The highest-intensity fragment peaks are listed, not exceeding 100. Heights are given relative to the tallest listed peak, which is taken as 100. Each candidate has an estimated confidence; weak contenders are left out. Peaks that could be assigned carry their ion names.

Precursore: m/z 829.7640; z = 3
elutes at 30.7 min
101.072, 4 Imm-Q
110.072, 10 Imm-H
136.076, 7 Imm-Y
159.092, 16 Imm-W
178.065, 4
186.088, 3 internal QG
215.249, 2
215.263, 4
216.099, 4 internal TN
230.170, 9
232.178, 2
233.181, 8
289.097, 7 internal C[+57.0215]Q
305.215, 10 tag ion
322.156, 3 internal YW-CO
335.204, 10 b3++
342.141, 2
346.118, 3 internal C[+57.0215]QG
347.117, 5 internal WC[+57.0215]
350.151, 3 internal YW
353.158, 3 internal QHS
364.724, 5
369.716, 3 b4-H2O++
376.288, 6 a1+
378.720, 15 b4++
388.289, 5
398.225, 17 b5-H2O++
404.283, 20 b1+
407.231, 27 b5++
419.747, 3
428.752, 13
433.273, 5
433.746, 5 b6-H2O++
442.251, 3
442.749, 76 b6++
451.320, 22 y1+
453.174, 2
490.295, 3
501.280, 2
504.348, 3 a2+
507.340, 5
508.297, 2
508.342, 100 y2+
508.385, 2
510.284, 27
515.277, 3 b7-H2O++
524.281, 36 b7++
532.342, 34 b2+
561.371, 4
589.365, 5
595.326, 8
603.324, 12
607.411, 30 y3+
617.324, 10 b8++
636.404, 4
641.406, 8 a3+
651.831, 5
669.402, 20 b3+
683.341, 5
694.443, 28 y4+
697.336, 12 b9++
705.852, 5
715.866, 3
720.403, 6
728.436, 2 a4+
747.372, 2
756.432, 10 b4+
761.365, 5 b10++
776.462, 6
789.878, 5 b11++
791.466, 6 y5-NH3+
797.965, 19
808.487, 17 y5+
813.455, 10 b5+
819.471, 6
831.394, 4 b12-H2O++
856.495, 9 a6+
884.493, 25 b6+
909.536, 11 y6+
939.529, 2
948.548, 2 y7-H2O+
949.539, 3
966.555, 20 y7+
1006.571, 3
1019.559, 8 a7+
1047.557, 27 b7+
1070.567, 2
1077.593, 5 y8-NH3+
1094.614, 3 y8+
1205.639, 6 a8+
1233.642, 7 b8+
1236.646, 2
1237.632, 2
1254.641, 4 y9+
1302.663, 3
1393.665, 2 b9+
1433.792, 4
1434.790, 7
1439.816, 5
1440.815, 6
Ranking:
1) [+304.2071]-VQHSGAYWC[+57.0215]QGTNSVGK[+304.2071] | 99%
Calculated monoisotopic mass: 2486.2622 Da
Error: +3.2 ppm
Backbone bonds with an ion: 16 of 16
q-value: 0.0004
From protein: B-cell receptor CD22 (CD22, P20273)
Position in protein: 651-667
Neutral mass: 2486.270 Da

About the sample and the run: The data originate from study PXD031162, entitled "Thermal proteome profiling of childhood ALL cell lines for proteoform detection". The specimen is from Homo sapiens. Protein digestion was performed with trypsin. Instrument and fragmentation method: Q Exactive HF, HCD.